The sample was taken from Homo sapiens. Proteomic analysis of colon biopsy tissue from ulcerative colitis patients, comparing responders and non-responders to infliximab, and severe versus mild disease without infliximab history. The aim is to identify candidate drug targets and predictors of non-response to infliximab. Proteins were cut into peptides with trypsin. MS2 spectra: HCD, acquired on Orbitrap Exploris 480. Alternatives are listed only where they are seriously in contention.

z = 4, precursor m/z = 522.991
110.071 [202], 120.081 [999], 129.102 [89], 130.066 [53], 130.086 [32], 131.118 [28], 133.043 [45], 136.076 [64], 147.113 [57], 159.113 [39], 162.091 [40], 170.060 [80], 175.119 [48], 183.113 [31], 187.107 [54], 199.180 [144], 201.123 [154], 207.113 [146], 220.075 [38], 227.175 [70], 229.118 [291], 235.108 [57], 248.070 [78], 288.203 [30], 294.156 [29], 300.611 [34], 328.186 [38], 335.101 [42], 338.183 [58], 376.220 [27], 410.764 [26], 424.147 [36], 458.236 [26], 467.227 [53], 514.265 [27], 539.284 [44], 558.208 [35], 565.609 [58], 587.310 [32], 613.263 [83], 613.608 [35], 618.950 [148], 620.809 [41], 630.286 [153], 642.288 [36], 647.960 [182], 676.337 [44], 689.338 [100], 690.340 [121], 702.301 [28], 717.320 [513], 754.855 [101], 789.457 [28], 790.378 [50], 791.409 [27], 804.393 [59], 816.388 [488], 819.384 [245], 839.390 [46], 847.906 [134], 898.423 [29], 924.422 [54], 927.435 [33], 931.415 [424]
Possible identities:
* FSC[Carbamidomethyl]SVMHEALHNHYTQK, probability 99%
Modifications: carbamidomethylation on C3 | Formula: C90H133N27O27S2 | Monoisotopic mass: 2087.9306 Da | Backbone bonds with an ion: 13 of 16 | Peptide ends: one end was not made by the enzyme | Order not fixed by the main ion series: E8-L10, T15-Q16
Peak assignments:
110.071 [202] H immonium, 120.081 [999] F immonium, 129.102 [89] y1-H2O, 130.066 [53] ?, 130.086 [32] y1-NH3, 131.118 [28] ?, 133.043 [45] C(cam) immonium, 136.076 [64] Y immonium, 147.113 [57] y1, 159.113 [39] ?, 162.091 [40] ?, 170.060 [80] ?, 175.119 [48] ?, 183.113 [31] ?, 187.107 [54] ?, 199.180 [144] ?, 201.123 [154] ?, 207.113 [146] a2, 220.075 [38] ?, 227.175 [70] ?, 229.118 [291] ?, 235.108 [57] b2, 248.070 [78] ?, 288.203 [30] ?, 294.156 [29] ?, 300.611 [34] ?, 328.186 [38] ?, 335.101 [42] internal SC[Carbamidomethyl]S, 338.183 [58] ?, 376.220 [27] y3, 410.764 [26] ?, 424.147 [36] ?, 458.236 [26] ?, 467.227 [53] ?, 514.265 [27] ?, 539.284 [44] y4, 558.208 [35] ?, 565.609 [58] y14+++, 587.310 [32] ?, 613.263 [83] ?, 613.608 [35] ?, 618.950 [148] y15+++, 620.809 [41] y10++, 630.286 [153] ?, 642.288 [36] ?, 647.960 [182] y16+++, 676.337 [44] y5, 689.338 [100] y11++, 690.340 [121] ?, 702.301 [28] ?, 717.320 [513] ?, 754.855 [101] y12++, 789.457 [28] ?, 790.378 [50] y6, 791.409 [27] ?, 804.393 [59] y13++, 816.388 [488] ?, 819.384 [245] ?, 839.390 [46] y14-NH3++, 847.906 [134] y14++, 898.423 [29] ?, 924.422 [54] ?, 927.435 [33] y7, 931.415 [424] ?